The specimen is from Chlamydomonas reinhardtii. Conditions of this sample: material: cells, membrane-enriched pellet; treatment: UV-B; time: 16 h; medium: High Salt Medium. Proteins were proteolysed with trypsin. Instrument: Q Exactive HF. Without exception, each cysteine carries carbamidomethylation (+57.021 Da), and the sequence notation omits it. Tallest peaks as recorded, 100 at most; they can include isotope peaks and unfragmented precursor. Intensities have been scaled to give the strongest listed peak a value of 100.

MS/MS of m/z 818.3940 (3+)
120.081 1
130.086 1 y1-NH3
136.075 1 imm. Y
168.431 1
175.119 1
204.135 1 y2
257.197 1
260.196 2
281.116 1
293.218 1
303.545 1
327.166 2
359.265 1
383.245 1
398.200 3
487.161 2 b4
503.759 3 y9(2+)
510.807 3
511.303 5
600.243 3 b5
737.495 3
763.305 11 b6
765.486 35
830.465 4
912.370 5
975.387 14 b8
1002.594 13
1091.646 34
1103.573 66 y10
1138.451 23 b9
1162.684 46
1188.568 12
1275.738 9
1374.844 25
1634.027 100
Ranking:
- M[Oxidation]DSHLYPDYLVPPNYDSLLGK (confidence 0.90)
Modifications: oxidation on M1
Molecular formula: C112H165N25O35S
Calculated mass: 2452.1621 Da
Precursor mass error: -0.8 ppm
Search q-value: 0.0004
Precursor neutral mass: 2452.160 Da
Stretches of unproven order: M1-H4, P7-D8, L10-V11, P13-L19, G20-K21